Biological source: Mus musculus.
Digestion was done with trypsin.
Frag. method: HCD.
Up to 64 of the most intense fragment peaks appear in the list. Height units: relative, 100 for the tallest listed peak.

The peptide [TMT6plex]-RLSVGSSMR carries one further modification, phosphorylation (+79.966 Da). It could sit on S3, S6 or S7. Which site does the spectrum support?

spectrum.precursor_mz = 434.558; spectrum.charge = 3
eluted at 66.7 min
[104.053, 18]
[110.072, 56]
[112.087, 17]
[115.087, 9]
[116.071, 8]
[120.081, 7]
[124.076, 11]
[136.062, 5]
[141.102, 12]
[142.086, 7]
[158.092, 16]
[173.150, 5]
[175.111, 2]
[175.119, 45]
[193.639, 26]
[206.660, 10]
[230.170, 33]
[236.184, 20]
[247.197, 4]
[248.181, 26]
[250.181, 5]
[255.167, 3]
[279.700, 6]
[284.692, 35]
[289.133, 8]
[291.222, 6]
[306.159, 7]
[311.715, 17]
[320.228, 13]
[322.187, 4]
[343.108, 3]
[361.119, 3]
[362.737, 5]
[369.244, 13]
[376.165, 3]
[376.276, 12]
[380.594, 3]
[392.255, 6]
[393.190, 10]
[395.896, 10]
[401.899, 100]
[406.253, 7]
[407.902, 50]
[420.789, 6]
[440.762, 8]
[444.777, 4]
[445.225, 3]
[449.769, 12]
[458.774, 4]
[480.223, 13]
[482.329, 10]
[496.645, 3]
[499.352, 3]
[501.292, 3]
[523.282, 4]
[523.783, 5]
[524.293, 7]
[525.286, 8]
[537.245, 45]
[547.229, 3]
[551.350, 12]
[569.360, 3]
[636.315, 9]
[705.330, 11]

Site assignment: S3 ([TMT6plex]-RLS[Phospho]VGSSMR). Evidence: y4 at 480.223, y5 at 537.245 and y6 at 636.315. Fits S3. Does not fit S6. Fits S3, not S7: y3 at 393.190, y4 at 480.223 and y5 at 537.245.

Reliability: 99%
Annotation: 104.053 (imm. M) | 112.087 (imm. R-NH3) | 158.092 (y1-NH3) | 175.119 (y1) | 193.639 (b1++) | 230.170 (tag ion) | 250.181 (b2++) | 284.692 (b3-H3PO4++) | 289.133 (y2-NH3) | 306.159 (y2) | 362.737 (b5-H3PO4++) | 376.165 (y3-NH3) | 393.190 (y3) | 401.899 (prec-H3PO4+++) | 406.253 (b6-H3PO4++) | 449.769 (b7-H3PO4++) | 480.223 (y4) | 482.329 (b2-NH3) | 499.352 (b2) | 537.245 (y5) | 636.315 (y6) | 705.330 (y7-H3PO4)